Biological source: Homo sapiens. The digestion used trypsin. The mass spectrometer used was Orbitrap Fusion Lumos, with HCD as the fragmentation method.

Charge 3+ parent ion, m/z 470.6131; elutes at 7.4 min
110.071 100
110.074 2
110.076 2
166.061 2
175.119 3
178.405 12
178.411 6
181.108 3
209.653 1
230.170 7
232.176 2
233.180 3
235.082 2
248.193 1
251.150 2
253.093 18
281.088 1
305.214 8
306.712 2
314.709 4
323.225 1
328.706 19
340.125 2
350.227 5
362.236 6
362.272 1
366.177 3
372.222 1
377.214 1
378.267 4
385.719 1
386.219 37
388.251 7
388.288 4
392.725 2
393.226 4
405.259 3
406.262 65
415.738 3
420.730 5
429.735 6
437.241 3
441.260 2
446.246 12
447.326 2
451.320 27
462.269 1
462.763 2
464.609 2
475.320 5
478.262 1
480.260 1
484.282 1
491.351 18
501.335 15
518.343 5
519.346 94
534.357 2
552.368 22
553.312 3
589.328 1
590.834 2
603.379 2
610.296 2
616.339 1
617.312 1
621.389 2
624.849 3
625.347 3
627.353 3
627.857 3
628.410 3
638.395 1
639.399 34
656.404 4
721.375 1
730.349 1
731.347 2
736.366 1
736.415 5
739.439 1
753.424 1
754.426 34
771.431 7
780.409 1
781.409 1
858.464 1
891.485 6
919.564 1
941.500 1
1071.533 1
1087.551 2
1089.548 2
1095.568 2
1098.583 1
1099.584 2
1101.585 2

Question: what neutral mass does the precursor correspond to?
1408.817 Da, calculated as (m/z − 1.00728) × 3.

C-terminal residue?
Lysine (K)

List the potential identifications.
(+304.21)-TIHDSTK(+304.21)
Est. probability: 99%
Could also be: -

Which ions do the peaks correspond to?
ion	m/z
imm H	110.07
b2	519.35
b1	406.26
b4++	386.22
y3	639.40
y4	754.43
y1	451.32
y2	552.37
b3++	328.71
a2	491.35
int. HD	253.09
b2-H2O	501.34
y5++	446.25
tag ion	305.21
b4	771.43
y5	891.49
b5++	429.74
y4-H2O	736.42
b5-H2O++	420.73
b3	656.40
a1	378.27
y5-H2O++	437.24
int. IHD	366.18
a3	628.41
y3-H2O	621.39
int. HDS	340.13
int. IH	251.15
p-H2O+++	464.61
y2-H2O	534.36
b3-H2O	638.40
b5	858.46
b4-H2O++	377.21
b6-H2O	941.50
b4-H2O	753.42
b6++	480.26

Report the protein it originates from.
Intermembrane lipid transfer protein VPS13C (VPS13C, Q709C8), residues 1522 to 1528.

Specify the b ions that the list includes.
b1, b2, b3, b4, b5 and b6.

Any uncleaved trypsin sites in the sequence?
The peptide contains none.

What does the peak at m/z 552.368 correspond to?
m/z 552.368 is due to y2, that is, the last 2 residues (TK), charge 1+.